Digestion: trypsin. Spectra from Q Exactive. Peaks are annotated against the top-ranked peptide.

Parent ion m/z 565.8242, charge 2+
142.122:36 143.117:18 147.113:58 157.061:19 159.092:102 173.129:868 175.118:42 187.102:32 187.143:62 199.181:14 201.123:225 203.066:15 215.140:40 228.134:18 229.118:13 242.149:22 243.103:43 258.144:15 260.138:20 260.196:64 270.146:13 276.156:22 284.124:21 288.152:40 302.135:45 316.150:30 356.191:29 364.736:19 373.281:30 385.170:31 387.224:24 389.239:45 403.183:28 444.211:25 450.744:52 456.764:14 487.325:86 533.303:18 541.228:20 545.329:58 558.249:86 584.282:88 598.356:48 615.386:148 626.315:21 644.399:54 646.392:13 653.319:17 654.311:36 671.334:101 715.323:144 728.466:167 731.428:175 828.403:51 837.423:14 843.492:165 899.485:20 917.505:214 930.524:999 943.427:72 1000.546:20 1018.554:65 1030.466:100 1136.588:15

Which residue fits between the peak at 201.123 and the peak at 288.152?
It works out to 87.029, which fits serine (S) (residue mass 87.032).

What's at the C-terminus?
K, that is, lysine.

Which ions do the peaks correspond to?
  147.11 y1
  260.20 y2
  373.28 y3
  487.33 y4
  615.39 y5
  728.47 y6
  364.74 y6 2+
  843.49 y7
  930.52 y8
  201.12 b2
  288.15 b3
  403.18 b4
  598.36 y5-NH3
  456.76 y8-H2O 2+
  270.15 b3-H2O
  385.17 b4-H2O
  626.32 b6-H2O
  173.13 a2
  203.07 internal-SD
  228.13 internal-NI
  229.12 internal-DI
  242.15 internal-IQ
  316.15 internal-LSD
  356.19 internal-IQN
  444.21 internal-SDIQ

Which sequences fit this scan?
SLSDIQNILK (prob. 99%)

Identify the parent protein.
Centromere protein C (CENPC, Q66LG9), residues 294 to 303; the same sequence is also encoded elsewhere (other genes: 3).

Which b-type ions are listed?
b2, b3 and b4.